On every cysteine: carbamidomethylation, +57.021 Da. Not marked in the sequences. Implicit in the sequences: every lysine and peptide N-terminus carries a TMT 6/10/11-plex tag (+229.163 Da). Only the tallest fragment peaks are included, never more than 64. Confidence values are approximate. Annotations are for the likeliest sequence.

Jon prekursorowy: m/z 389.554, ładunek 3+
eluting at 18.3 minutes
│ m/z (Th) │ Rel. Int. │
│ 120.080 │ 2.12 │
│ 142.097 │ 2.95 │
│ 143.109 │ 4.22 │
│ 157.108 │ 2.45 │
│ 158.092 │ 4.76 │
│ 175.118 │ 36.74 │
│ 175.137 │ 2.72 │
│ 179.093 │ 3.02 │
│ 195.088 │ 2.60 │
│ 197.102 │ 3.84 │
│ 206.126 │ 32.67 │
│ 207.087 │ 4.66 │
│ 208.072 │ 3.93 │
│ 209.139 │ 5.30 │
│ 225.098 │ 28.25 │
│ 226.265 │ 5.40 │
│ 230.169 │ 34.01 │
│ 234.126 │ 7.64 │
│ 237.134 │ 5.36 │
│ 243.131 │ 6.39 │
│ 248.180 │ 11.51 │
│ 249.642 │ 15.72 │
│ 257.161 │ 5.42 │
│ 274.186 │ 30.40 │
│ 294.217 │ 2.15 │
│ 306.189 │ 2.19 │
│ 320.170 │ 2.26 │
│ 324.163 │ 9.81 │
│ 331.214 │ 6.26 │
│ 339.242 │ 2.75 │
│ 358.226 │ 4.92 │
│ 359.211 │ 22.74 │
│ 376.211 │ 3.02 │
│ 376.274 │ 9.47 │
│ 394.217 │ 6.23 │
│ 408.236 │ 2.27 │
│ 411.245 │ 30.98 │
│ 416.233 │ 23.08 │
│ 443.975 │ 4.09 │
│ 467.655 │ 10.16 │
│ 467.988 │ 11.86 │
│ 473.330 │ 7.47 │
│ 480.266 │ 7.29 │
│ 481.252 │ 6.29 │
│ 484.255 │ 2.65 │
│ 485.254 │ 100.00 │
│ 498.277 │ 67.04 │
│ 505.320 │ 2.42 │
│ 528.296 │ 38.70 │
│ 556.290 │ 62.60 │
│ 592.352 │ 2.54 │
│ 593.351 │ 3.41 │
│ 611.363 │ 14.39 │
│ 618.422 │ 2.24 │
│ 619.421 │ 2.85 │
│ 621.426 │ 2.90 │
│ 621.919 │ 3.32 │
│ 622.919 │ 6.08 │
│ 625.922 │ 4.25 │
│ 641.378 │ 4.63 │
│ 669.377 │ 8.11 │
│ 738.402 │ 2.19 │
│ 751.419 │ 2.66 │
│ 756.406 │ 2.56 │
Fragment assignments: y1 +R at 175.118, y2 +V at 274.186, y3 +H at 411.245, y3^2+ at 206.126, y4 +S at 498.277, y4^2+ at 249.642, y5 +L at 611.363, y7 +S(-18.01)A at 751.419, y7^2+ at 376.211, b1 +E at 359.211, b2 +G at 416.233, b3 +S(-18.01) at 485.254, b4 +A at 556.290, b5 +L at 669.377, b6 +S at 756.406, y1-H2O at 157.108, y1-NH3 at 158.092, y2-NH3 at 257.161, y3-NH3 at 394.217, y4-H2O at 480.266, y4-NH3 at 481.252, y5-H2O at 593.351, b6-H2O at 738.402, a1 at 331.214, a4 at 528.296, a5 at 641.378, internal SH-CO at 197.102, internal SH-H2O at 207.087, internal HV-CO at 209.139, internal SH at 225.098, internal HV at 237.134, internal SHV at 324.163, intact tag at 230.169
Match: EGS(-18.01)ALSHVR 90%
Explained intensity: 82%
Cleavages seen: 8 of 8
Measured neutral mass: 1165.640 Da
Residues the ladder does not order: none

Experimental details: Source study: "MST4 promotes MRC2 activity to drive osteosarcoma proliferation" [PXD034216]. Organism: Homo sapiens. Recorded for this sample: strain: SaOS-2; material: osteosarcoma cells; tmt mix: MST4 overexpression and empty vector control, three replicates each. The proteins had been digested by trypsin. The instrument in this experiment was Orbitrap Fusion; ions were fragmented by HCD.